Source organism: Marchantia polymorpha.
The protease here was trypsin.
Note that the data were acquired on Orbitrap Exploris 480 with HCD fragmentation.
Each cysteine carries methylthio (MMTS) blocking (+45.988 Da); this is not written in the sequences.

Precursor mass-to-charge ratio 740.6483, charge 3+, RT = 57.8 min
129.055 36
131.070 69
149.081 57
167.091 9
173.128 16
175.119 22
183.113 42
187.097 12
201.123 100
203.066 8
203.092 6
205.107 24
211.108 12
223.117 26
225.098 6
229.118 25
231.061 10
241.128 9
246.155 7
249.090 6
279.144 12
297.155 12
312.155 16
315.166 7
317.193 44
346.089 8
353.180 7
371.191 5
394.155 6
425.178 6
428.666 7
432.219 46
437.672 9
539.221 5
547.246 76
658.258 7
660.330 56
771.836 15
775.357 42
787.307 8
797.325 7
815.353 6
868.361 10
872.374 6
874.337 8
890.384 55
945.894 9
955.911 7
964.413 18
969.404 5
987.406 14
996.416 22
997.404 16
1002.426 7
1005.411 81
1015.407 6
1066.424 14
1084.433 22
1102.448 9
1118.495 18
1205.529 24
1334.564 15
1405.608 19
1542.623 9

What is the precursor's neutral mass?
2218.923 Da, obtained as 3 × (m/z − 1.00728).

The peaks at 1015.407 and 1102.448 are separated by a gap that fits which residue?
Observed difference: 87.041. Matching residue: serine (S). Residue mass: 87.032.

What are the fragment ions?
175.119 = y1, 246.155 = y2, 317.193 = y3, 432.219 = y4, 547.246 = y5, 660.330 = y6, 775.357 = y7, 890.384 = y8, 1005.411 = y9, 1118.495 = y10, 1205.529 = y11, 1334.564 = y12, 1405.608 = y13, 771.836 = y14++, 815.353 = y15++, 872.374 = y16++, 945.894 = y17++, 996.416 = y18++, 229.118 = b2, 1015.407 = b9, 1102.448 = b10, 987.406 = y9-H2O, 964.413 = y18-CH4SO++, 211.108 = b2-H2O, 312.155 = b3-H2O, 797.325 = b7-H2O, 868.361 = b8-H2O, 997.404 = b9-H2O, 1084.433 = b10-H2O, 201.123 = a2, 203.066 = int. DD-CO, 225.098 = int. SH, 231.061 = int. DD, 249.090 = int. TM(+15.99), 346.089 = int. DDD, 425.178 = int. SHAE

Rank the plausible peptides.
EVTM(+15.99)NSHAESLDDDLDDAAR
Est. probability: 99%
Other contenders: none in contention

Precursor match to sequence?
The calculated m/z comes out at 740.6501, for an error of -2.4 ppm.